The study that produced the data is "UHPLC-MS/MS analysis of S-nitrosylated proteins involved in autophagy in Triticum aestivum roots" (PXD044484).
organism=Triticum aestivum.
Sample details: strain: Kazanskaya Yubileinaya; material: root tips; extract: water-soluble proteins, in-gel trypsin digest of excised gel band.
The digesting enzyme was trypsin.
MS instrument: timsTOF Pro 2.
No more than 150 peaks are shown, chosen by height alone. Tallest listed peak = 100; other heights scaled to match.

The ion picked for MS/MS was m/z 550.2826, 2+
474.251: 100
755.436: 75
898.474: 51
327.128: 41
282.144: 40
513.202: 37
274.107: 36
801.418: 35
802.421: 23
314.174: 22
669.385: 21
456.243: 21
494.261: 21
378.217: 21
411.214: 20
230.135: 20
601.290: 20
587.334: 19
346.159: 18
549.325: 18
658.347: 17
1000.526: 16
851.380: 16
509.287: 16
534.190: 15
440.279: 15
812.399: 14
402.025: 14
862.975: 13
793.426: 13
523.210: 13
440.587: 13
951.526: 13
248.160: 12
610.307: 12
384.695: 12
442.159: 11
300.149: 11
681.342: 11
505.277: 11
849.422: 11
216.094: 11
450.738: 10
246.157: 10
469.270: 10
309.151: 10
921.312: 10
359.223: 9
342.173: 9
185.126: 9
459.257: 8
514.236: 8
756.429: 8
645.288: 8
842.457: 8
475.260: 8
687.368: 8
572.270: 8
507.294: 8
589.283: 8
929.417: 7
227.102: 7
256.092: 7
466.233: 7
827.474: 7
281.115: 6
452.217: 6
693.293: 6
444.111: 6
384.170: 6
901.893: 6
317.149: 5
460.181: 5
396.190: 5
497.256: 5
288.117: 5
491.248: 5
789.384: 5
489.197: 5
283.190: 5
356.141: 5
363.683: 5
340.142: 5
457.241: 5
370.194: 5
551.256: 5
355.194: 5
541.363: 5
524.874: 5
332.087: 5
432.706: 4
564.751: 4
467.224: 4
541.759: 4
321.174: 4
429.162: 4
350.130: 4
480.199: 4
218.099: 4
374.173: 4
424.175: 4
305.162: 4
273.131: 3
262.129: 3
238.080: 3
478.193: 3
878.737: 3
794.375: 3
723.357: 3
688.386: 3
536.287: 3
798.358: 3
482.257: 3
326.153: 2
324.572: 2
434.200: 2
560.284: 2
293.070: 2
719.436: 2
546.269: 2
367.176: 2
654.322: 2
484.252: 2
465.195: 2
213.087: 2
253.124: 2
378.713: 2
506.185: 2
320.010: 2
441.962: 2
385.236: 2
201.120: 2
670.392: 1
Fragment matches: 248.160 [y2], 474.251 [y4], 587.334 [y5], 755.436 [y7], 378.217 [y7++], 274.107 [b3], 723.357 [b8], 456.243 [y4-H2O], 321.174 [y6-NH3++], 256.092 [b3-H2O], 327.128 [b4-H2O], 424.175 [b5-H2O]
Rank 1: EGSAPALPETK (almost certain, 98%)
Theoretical neutral mass: 1098.5557 Da
Mass error: -4.6 ppm
Explained intensity: 25%
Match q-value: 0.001
Neutral mass: 1098.551 Da
Order not shown by the fragments: E1-S3, P5-A6, T10-K11